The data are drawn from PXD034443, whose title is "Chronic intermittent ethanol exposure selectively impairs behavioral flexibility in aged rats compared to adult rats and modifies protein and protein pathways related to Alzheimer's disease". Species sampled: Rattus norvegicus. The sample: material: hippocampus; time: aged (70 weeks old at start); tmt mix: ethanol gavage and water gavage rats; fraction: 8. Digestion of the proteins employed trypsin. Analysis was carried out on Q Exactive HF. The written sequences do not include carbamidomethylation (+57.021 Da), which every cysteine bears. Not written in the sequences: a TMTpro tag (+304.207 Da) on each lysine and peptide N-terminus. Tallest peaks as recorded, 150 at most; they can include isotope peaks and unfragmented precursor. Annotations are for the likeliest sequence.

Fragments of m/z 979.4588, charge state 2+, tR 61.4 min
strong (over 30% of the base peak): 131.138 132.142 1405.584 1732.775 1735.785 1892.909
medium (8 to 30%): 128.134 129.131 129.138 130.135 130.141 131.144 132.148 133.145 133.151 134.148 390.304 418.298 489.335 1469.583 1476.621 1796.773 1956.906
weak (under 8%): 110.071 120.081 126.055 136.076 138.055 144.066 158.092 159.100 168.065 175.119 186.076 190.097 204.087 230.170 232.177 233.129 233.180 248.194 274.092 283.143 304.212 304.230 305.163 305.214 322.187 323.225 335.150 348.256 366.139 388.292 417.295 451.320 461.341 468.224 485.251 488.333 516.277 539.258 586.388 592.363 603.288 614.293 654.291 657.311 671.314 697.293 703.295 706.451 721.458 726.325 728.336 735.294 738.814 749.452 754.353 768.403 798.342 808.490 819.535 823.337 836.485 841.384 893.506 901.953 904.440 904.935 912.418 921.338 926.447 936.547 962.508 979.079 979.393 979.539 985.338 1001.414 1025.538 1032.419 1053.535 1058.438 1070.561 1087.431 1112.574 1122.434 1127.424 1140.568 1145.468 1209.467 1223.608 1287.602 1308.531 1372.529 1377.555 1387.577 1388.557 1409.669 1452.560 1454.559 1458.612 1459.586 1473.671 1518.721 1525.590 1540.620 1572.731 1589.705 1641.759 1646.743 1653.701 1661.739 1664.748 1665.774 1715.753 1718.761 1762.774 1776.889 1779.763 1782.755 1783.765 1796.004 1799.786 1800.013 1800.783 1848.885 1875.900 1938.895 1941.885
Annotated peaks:
m/z 175.119: y1
m/z 322.187: y2
m/z 485.251: y3
m/z 614.293: y4
m/z 671.314: y5
m/z 1122.434: y9
m/z 1209.467: y10
m/z 1372.529: y11
m/z 1469.583: y12
m/z 735.294: y12 2+
m/z 1540.620: y13
m/z 418.298: b1
m/z 489.335: b2
m/z 586.388: b3
m/z 749.452: b4
m/z 836.485: b5
m/z 893.506: b6
m/z 1053.535: b7
m/z 1140.568: b8
m/z 1287.602: b9
m/z 1473.671: b11
m/z 158.092: y1-NH3
m/z 305.163: y2-NH3
m/z 468.224: y3-NH3
m/z 654.291: y5-NH3
m/z 754.353: y6-CH4SO
m/z 841.384: y7-CH4SO
m/z 1001.414: y8-CH4SO
m/z 1058.438: y9-CH4SO
m/z 1145.468: y10-CH4SO
m/z 1308.531: y11-CH4SO
m/z 1405.584: y12-CH4SO
m/z 1452.560: y12-NH3
m/z 703.295: y12-CH4SO 2+
m/z 1476.621: y13-CH4SO
m/z 1223.608: b9-CH4SO
m/z 1409.669: b11-CH4SO
m/z 1572.731: b12-CH4SO
m/z 390.304: a1
m/z 461.341: a2
m/z 721.458: a4
m/z 808.490: a5
m/z 1025.538: a7
m/z 1112.574: a8
m/z 120.081: imm(F)
m/z 136.076: imm(Y)
m/z 305.214: whole tag
m/z 128.134: reporter ion
m/z 129.131: reporter ion
m/z 129.138: reporter ion
m/z 130.135: reporter ion
m/z 130.141: reporter ion
m/z 131.138: reporter ion
m/z 131.144: reporter ion
m/z 132.142: reporter ion
m/z 132.148: reporter ion
m/z 133.145: reporter ion
m/z 133.151: reporter ion
m/z 134.148: reporter ion
Plausible peptides:
1) LAPYSGCSM[Oxidation]GEYFR 0.99
Monoisotopic mass: 1956.9035 Da
Precursor mass error: -0.2 ppm
Share of listed intensity explained: 57%
Bond coverage: 13 of 13
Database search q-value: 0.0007
Stretches of unproven order: none